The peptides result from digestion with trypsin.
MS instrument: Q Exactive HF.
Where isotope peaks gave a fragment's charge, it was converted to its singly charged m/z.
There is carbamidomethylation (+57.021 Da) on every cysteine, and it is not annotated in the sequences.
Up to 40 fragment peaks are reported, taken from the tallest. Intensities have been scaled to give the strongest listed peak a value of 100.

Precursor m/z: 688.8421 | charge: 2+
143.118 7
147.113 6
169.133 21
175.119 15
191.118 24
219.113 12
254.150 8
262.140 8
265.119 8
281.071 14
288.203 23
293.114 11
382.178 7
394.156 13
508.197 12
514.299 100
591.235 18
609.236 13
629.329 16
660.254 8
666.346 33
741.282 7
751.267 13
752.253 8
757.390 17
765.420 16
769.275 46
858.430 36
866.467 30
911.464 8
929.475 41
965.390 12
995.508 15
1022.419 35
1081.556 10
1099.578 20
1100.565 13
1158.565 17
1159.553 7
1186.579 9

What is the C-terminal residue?
K = lysine.

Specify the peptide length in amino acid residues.
12 residues long.

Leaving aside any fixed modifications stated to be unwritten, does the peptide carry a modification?
No, none.

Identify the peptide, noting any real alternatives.
1) AFYETVGTFVDK - 0.99

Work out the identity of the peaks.
147.113 (y1), 191.118 (a2), 219.113 (b2), 262.140 (y2), 382.178 (b3), 666.346 (y6), 765.420 (y7), 866.467 (y8), 995.508 (y9), 1158.565 (y10)

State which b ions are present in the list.
b2 and b3.

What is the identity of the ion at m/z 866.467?
It is y8 at m/z 866.467: the last 8 residues (TVGTFVDK), charge 1+.

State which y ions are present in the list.
y1, y2, y6, y7, y8, y9 and y10.

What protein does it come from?
NADH-ubiquinone oxidoreductase 78 kDa subunit, mitochondrial (BJF96_g251, A0AA44WU92), residues 493 to 504 (not unique: other genes encoding it, 1).